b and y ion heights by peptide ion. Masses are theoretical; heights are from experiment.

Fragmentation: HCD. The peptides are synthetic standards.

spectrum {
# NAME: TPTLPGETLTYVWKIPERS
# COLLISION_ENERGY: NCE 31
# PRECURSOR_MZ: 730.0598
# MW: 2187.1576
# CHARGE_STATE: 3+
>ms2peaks
[199.108] 230 (b2)
[262.151] 30 (y2)
[300.155] 200 (b3)
[365.216] 20 (y6++)
[413.239] 160 (b4)
[458.256] 40 (y7++)
[488.246] 440 (y4)
[507.790] 10 (y8++)
[589.322] 10 (y9++)
[601.330] 200 (y5)
[639.846] 20 (y10++)
[696.388] 70 (y11++)
[729.425] 150 (y6)
[746.912] 40 (y12++)
[797.404] 10 (b8)
[811.433] 30 (y13++)
[839.944] 80 (y14++)
[888.470] 1000 (y15++)
[910.488] 10 (b9)
[915.505] 210 (y7)
[945.012] 80 (y16++)
[995.536] 40 (y17++)
[1011.536] 10 (b10)
[1014.573] 80 (y8)
[1177.636] 60 (y9)
[1278.684] 70 (y10)
[1391.768] 20 (y11)
[1492.816] 10 (y12)
}

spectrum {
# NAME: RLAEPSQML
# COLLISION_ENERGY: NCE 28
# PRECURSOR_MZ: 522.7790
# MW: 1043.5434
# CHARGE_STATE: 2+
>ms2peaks
[132.102] 290 (y1)
[263.142] 240 (y2)
[284.166] 40 (b5++)
[327.682] 60 (b6++)
[391.711] 40 (b7++)
[457.232] 80 (b8++)
[470.272] 340 (b4)
[575.286] 60 (y5)
[654.357] 130 (b6)
[782.416] 1000 (b7)
[913.456] 260 (b8)
}

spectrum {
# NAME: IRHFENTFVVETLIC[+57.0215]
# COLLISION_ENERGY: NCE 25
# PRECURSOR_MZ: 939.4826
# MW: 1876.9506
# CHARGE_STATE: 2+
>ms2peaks
[179.048] 459 (y1)
[270.192] 41 (b2)
[292.133] 514 (y2)
[405.217] 68 (y3)
[506.264] 81 (y4)
[523.264] 95 (b8++)
[572.799] 216 (b9++)
[622.333] 257 (b10++)
[635.307] 68 (y5)
[686.854] 459 (b11++)
[734.375] 81 (y6)
[737.378] 1000 (b12++)
[793.920] 446 (b13++)
[850.462] 406 (b14++)
[898.453] 68 (b7)
[1045.521] 95 (b8)
[1144.590] 297 (b9)
[1243.658] 203 (b10)
[1372.701] 122 (b11)
[1473.749] 68 (b12)
[1586.833] 189 (b13)
[1699.917] 41 (b14)
}

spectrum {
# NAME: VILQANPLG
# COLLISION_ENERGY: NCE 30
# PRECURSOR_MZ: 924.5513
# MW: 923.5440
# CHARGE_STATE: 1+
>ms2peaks
[189.123] 150 (y2)
[213.160] 970 (b2)
[286.176] 1000 (y3)
[326.244] 270 (b3)
[400.219] 440 (y4)
[454.302] 320 (b4)
[525.340] 610 (b5)
[639.382] 490 (b6)
}

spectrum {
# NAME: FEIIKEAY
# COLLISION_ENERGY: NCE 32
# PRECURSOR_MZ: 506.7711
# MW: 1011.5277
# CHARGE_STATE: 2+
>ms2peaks
[182.081] 530 (y1)
[253.118] 70 (y2)
[277.118] 1000 (b2)
[368.716] 20 (y6++)
[382.161] 40 (y3)
[390.202] 150 (b3)
[503.286] 20 (b4)
[510.256] 730 (y4)
[623.340] 430 (y5)
[736.424] 430 (y6)
[760.424] 40 (b6)
[831.461] 50 (b7)
[865.467] 120 (y7)
}

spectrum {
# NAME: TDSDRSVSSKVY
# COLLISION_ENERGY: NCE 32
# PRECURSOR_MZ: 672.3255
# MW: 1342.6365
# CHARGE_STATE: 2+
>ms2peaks
[182.081] 100 (y1)
[217.082] 100 (b2)
[281.150] 170 (y2)
[409.245] 30 (y3)
[463.259] 10 (y8++)
[496.277] 10 (y4)
[532.254] 180 (b10++)
[564.288] 90 (y10++)
[575.242] 40 (b5)
[581.789] 1000 (b11++)
[583.309] 20 (y5)
[662.274] 40 (b6)
[761.342] 230 (b7)
[848.374] 310 (b8)
[935.406] 520 (b9)
[1063.501] 460 (b10)
[1127.569] 20 (y10)
[1162.570] 10 (b11)
}

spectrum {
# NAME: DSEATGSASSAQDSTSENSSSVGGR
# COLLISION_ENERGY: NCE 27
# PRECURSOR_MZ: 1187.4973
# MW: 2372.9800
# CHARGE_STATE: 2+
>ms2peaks
[175.119] 80 (y1)
[203.066] 30 (b2)
[232.140] 150 (y2)
[289.162] 1000 (y3)
[332.109] 120 (b3)
[388.230] 210 (y4)
[403.146] 170 (b4)
[475.262] 280 (y5)
[504.194] 170 (b5)
[561.215] 90 (b6)
[562.294] 250 (y6)
[648.247] 150 (b7)
[649.326] 280 (y7)
[719.284] 210 (b8)
[763.369] 320 (y8)
[806.316] 170 (b9)
[828.359] 20 (y17++)
[863.877] 30 (y18++)
[892.412] 230 (y9)
[907.393] 40 (y19++)
[935.904] 190 (y20++)
[964.385] 100 (b11)
[979.444] 440 (y10)
[986.428] 370 (y21++)
[1021.946] 210 (y22++)
[1080.492] 250 (y11)
[1086.468] 70 (y23++)
[1092.444] 100 (b12)
[1129.984] 30 (y24++)
[1167.524] 410 (y12)
[1207.471] 90 (b13)
[1282.551] 520 (y13)
[1294.503] 50 (b14)
[1395.551] 40 (b15)
[1410.609] 420 (y14)
[1481.646] 330 (y15)
[1568.678] 340 (y16)
[1611.625] 20 (b17)
[1655.710] 480 (y17)
[1725.668] 20 (b18)
[1726.747] 190 (y18)
[1812.700] 20 (b19)
[1813.779] 90 (y19)
[1870.801] 140 (y20)
[1971.849] 50 (y21)
}

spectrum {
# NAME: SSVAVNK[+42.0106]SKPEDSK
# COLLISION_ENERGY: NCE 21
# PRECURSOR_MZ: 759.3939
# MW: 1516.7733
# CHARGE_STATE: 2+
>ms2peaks
[234.145] 1000 (y2)
[274.140] 70 (b3)
[345.177] 190 (b4)
[349.172] 70 (y3)
[444.245] 100 (b5)
[575.267] 450 (y5)
[587.309] 90 (y10++)
[622.828] 320 (y11++)
[672.362] 230 (y12++)
[703.362] 90 (y6)
[790.394] 160 (y7)
[815.426] 70 (b8)
[943.521] 170 (b9)
[1074.543] 360 (y9)
[1169.616] 80 (b11)
[1173.611] 70 (y10)
[1284.643] 840 (b12)
}

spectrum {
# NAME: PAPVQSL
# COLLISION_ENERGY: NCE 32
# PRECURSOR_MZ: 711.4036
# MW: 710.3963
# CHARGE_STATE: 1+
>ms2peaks
[132.102] 110 (y1)
[169.097] 270 (b2)
[266.150] 170 (b3)
[347.193] 350 (y3)
[365.218] 310 (b4)
[446.261] 80 (y4)
[493.277] 220 (b5)
[543.314] 1000 (y5)
[580.309] 120 (b6)
[614.351] 150 (y6)
}

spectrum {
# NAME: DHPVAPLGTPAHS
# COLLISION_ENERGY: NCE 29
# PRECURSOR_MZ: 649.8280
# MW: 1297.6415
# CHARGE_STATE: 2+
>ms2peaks
[106.050] 40 (y1)
[243.109] 110 (y2)
[253.093] 1000 (b2)
[314.146] 10 (y3)
[350.146] 50 (b3)
[390.206] 10 (y8++)
[411.199] 190 (y4)
[425.725] 30 (y9++)
[449.214] 90 (b4)
[512.246] 30 (y5)
[520.251] 170 (b5)
[523.785] 130 (y11++)
[569.268] 50 (y6)
[592.315] 60 (y12++)
[597.307] 50 (b12++)
[617.304] 20 (b6)
[682.352] 20 (y7)
[779.405] 300 (y8)
[787.410] 10 (b8)
[850.442] 130 (y9)
[888.457] 40 (b9)
[949.510] 50 (y10)
[985.510] 10 (b10)
[1046.563] 470 (y11)
[1056.547] 70 (b11)
}

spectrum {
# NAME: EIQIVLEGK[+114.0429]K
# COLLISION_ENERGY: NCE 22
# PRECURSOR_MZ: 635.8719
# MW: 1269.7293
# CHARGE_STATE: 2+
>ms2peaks
[147.113] 140 (y1)
[243.134] 190 (b2)
[371.193] 740 (b3)
[389.251] 50 (y2)
[446.272] 470 (y3)
[450.779] 20 (y7++)
[484.277] 460 (b4)
[514.809] 730 (y8++)
[571.351] 70 (y9++)
[575.315] 550 (y4)
[583.345] 410 (b5)
[688.399] 1000 (y5)
[696.429] 130 (b6)
[787.467] 840 (y6)
[825.472] 80 (b7)
[900.551] 440 (y7)
[1028.610] 240 (y8)
[1124.631] 50 (b9)
}

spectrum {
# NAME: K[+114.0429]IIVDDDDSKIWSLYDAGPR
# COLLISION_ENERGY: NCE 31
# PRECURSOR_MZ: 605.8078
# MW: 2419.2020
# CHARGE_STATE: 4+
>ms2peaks
[175.119] 60 (y1)
[200.619] 20 (y4++)
[272.172] 70 (y2)
[329.193] 290 (y3)
[339.664] 60 (y6++)
[356.229] 150 (b2)
[396.206] 10 (y7++)
[400.230] 800 (y4)
[469.313] 280 (b3)
[515.257] 1000 (y5)
[568.382] 140 (b4)
[622.312] 10 (b10++)
[678.321] 610 (y6)
[678.854] 70 (b11++)
[683.409] 60 (b5)
[696.867] 50 (y12++)
[754.381] 30 (y13++)
[771.894] 40 (b12++)
[791.405] 80 (y7)
[811.894] 20 (y14++)
[815.410] 120 (b13++)
[871.952] 40 (b14++)
[878.437] 80 (y8)
[913.463] 20 (b7)
[926.921] 30 (y16++)
[976.455] 20 (y17++)
[1028.490] 50 (b8)
[1064.516] 80 (y9)
[1115.521] 60 (b9)
[1177.600] 30 (y10)
[1243.616] 30 (b10)
[1356.701] 20 (b11)
}